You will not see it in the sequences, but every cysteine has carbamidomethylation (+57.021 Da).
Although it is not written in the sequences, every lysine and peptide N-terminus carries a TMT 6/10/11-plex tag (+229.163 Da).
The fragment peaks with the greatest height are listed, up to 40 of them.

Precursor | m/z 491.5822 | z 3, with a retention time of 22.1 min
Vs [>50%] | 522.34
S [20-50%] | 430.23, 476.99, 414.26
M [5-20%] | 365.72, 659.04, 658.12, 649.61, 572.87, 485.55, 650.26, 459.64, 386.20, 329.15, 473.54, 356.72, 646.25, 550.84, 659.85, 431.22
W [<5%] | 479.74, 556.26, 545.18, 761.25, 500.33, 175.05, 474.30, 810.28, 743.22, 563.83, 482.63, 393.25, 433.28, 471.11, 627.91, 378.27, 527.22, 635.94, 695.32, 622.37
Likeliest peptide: YYRDTDTPGR
Confidence: 99%
Competing matches: none
Molecular formula: C61[13C]4H98N17[15N]O21; Calculated mass: 1471.7258 Da; Precursor error: -0.7 ppm; Matched intensity: 62%; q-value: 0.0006; Protein match: Peripherin-2 (Prph2, P15499)
Explained peaks:
175.05  y1
329.15  y3
430.23  y4
545.18  y5
646.25  y6
761.25  y7
459.64  y8(2+)
393.25  b1
556.26  b2
356.72  b3(2+)
414.26  b4(2+)
522.34  b6(2+)
572.87  b7(2+)
649.61  b9(2+)
527.22  y5-H2O
695.32  b3-NH3
485.55  precursor-H2O(3+)
431.22  y4 13C

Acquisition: Sample: Mus musculus. Protein digestion was performed with trypsin. The measurements used Orbitrap Fusion Lumos as the mass spectrometer and CID for fragmentation. Fragment masses are of low resolution, good to about 0.5 m/z.